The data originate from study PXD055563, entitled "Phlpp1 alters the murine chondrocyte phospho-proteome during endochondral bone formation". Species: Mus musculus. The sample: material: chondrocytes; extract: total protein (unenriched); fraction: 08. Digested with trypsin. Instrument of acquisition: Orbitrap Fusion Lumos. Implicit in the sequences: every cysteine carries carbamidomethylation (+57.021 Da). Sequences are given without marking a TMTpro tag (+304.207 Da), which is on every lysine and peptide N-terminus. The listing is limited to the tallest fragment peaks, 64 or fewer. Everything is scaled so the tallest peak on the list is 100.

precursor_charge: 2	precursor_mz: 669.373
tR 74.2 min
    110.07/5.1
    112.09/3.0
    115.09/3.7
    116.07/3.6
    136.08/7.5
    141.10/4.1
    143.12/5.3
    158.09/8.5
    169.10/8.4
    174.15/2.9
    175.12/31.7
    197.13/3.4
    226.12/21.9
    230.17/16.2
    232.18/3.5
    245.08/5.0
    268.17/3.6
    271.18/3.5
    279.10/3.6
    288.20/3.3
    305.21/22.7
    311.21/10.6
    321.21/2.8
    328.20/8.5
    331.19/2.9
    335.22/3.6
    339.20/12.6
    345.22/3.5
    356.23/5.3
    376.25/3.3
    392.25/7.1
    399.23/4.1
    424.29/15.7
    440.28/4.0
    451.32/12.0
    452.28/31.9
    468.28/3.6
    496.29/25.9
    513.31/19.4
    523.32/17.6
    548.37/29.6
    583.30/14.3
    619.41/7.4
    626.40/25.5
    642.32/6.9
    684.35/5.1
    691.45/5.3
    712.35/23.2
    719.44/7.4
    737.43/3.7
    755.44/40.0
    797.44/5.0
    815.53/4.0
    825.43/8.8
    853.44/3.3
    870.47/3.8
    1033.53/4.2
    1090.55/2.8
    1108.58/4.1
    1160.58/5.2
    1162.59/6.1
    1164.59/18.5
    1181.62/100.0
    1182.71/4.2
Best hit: YDEIPAGLR
Confidence in the match: 0.99
Chemical formula: C54[13C]7H97N13[15N]2O18; Matched intensity: 45%; Backbone bonds with an ion: 7 of 8; Protein: Elongation factor G, mitochondrial (Gfm1, Q8K0D5); Taxon: Mus musculus; Residues the ladder does not order: P5-A6
Explained peaks:
    110.07/5.1 [?]
    112.09/3.0 [imm(R-NH3)]
    115.09/3.7 [?]
    116.07/3.6 [?]
    136.08/7.5 [imm(Y)]
    141.10/4.1 [?]
    143.12/5.3 [?]
    158.09/8.5 [y1-NH3]
    169.10/8.4 [?]
    174.15/2.9 [?]
    175.12/31.7 [y1]
    197.13/3.4 [?]
    226.12/21.9 [int. PAG]
    230.17/16.2 [?]
    232.18/3.5 [?]
    245.08/5.0 [?]
    268.17/3.6 [?]
    271.18/3.5 [y2-NH3]
    279.10/3.6 [?]
    288.20/3.3 [y2]
    305.21/22.7 [tag ion]
    311.21/10.6 [?]
    321.21/2.8 [?]
    328.20/8.5 [y3-NH3]
    331.19/2.9 [?]
    335.22/3.6 [?]
    339.20/12.6 [int. IPAG]
    345.22/3.5 [y3]
    356.23/5.3 [?]
    376.25/3.3 [?]
    392.25/7.1 [?]
    399.23/4.1 [y4-NH3]
    424.29/15.7 [?]
    440.28/4.0 [a1]
    451.32/12.0 [?]
    452.28/31.9 [?]
    468.28/3.6 [b1]
    496.29/25.9 [y5-NH3]
    513.31/19.4 [y5]
    523.32/17.6 [?]
    548.37/29.6 [?]
    583.30/14.3 [b2]
    619.41/7.4 [?]
    626.40/25.5 [y6]
    642.32/6.9 [?]
    684.35/5.1 [a3]
    691.45/5.3 [?]
    712.35/23.2 [b3]
    719.44/7.4 [?]
    737.43/3.7 [y7-H2O]
    755.44/40.0 [y7]
    797.44/5.0 [a4]
    815.53/4.0 [?]
    825.43/8.8 [b4]
    853.44/3.3 [y8-NH3]
    870.47/3.8 [y8]
    1033.53/4.2 [?]
    1090.55/2.8 [?]
    1108.58/4.1 [?]
    1160.58/5.2 [?]
    1162.59/6.1 [?]
    1164.59/18.5 [?]
    1181.62/100.0 [?]
    1182.71/4.2 [?]